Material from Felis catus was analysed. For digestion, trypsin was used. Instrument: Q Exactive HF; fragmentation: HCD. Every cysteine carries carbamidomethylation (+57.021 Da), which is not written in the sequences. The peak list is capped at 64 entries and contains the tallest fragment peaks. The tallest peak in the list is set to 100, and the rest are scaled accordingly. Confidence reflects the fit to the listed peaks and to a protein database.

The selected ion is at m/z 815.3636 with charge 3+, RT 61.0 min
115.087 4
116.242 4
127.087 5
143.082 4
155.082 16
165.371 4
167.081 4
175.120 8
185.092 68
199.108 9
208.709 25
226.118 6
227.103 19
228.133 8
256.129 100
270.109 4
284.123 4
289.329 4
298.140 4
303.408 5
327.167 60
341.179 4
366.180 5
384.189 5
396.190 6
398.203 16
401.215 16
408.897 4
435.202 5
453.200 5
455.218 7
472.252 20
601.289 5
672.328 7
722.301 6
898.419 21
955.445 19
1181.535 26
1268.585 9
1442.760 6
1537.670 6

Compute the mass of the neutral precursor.
M = (m/z − 1.00728) × 3 = 2443.069 Da.

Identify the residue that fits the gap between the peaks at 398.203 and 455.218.
Gap of 57.015 observed, consistent with residue mass 57.021 for glycine (G).

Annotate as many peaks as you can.
175.120  y1 +R
401.215  y3 +PE
472.252  y4 +A
601.289  y5 +E
672.328  y6 +A
898.419  y8 +PE
955.445  y9 +G
1181.535  y11 +PE
1268.585  y12 +S
1537.670  y15 +PGD
185.092  b2 +(ac)-AA
256.129  b3 +A
327.167  b4 +A
398.203  b5 +A
455.218  b6 +G
384.189  y3-NH3
167.081  b2-H2O
228.133  a3
115.087  AA-CO internal
127.087  GP-CO internal
143.082  AA internal
155.082  GP internal
199.108  PE-CO internal
226.118  AGP internal
227.103  PE internal
270.109  PGD internal
284.123  PEG internal
298.140  PEA internal
396.190  PGPGS internal

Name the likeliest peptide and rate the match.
{"(ac)-AAAAAGPGPGSGPGDSPEGPEAEAPER": "99%"}

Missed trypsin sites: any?
Missed sites: 0.

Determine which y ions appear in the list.
y1, y3, y4, y5, y6, y8, y9, y11, y12 and y15.

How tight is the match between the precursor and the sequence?
The error is -8.1 ppm, given a calculated m/z of 815.3702.

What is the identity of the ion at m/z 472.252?
The m/z 472.252 peak is y4, meaning the last 4 residues (APER), charge 1+.